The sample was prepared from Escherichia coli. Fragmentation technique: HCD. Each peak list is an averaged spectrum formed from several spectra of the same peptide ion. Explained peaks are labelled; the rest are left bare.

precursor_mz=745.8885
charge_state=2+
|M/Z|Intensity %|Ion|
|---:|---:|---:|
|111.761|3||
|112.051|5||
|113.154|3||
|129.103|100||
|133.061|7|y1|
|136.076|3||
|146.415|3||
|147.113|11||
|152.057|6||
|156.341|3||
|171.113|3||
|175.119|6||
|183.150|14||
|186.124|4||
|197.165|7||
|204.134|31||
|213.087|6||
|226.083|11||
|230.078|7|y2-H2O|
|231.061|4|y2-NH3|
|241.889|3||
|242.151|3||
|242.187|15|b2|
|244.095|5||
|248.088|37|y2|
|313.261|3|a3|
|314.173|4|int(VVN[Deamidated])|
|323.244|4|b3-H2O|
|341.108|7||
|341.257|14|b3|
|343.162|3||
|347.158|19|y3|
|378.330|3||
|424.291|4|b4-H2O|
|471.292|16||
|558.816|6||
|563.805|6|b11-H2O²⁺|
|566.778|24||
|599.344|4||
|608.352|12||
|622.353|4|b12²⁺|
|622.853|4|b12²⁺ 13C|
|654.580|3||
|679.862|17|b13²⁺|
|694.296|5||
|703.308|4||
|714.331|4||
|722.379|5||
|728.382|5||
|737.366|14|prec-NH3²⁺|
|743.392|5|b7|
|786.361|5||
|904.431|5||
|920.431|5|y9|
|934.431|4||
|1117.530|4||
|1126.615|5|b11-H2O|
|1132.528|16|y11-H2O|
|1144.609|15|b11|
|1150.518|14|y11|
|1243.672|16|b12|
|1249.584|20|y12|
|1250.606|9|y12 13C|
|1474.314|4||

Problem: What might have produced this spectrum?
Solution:
1. KIVTEGDKSSVVN[Deamidated]N (prob. 90%)
2. KIVTEGDKSSVVNN[Deamidated] (prob. 10%)
Positional isomers that this scan does not fully resolve.

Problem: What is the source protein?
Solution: Stationary-phase-induced ribosome-associated protein (sra, P68191), residues 22 to 35.

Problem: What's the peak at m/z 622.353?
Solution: The identity of the m/z 622.353 peak is b12²⁺: the first 12 residues (KIVTEGDKSSVV), charge 2+.

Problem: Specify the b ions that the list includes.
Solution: b2, b3, b7, b11, b12 and b13.